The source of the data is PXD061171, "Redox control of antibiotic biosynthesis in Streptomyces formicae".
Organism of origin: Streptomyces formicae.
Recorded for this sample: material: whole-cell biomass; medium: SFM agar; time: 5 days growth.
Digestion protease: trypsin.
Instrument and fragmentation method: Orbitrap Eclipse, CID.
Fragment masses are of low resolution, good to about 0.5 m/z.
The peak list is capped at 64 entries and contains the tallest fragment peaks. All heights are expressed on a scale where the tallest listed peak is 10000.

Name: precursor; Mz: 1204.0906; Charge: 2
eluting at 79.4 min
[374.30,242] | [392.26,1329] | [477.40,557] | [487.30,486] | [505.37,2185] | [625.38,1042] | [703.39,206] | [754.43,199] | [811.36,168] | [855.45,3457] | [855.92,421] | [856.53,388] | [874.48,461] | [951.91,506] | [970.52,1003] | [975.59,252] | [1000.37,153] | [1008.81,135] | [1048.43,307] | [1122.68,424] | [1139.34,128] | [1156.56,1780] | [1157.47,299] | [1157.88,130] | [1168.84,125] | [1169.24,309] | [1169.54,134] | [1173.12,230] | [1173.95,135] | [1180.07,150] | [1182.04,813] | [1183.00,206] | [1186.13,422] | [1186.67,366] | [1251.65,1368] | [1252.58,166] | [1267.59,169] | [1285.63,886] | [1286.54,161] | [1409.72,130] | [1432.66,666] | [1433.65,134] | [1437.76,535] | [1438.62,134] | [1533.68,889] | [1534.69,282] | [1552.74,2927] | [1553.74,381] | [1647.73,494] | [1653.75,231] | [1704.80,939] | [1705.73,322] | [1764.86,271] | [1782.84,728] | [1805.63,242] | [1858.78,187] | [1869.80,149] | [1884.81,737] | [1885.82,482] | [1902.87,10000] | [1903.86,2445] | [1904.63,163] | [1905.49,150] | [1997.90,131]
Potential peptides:
* (tmtpro)-SIPTGNTFEWDTESTYVR (confidence 0.99)
Mods: a TMTpro tag on the N-terminus
Explained intensity: 85%
Bonds covered: 12 of 17
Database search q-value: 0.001
Termini: one end was not made by the enzyme
Interpreted peaks: b1 (392.26); a2 (477.40); b2-H2O (487.30); b2 (505.37); y5 (625.38); b4 (703.39); y6 (754.43); y7 (855.45); b6 (874.48); y16 2+ (951.91); y8 (970.52); b7 (975.59); b8 (1122.68); y9 (1156.56); y9 iso1 (1157.47); b9 (1251.65); b9 iso1 (1252.58); y10-H2O (1267.59); y10 (1285.63); y10 iso1 (1286.54); y11 (1432.66); y11 iso1 (1433.65); b10 (1437.76); b10 iso1 (1438.62); y12 (1533.68); b11 (1552.74); b11 iso1 (1553.74); y13 (1647.73); b12 (1653.75); y14 (1704.80); y14 iso1 (1705.73); b13-H2O (1764.86); b13 (1782.84); y16-H2O (1884.81); y16 (1902.87); y16 iso1 (1903.86); y17-H2O (1997.90)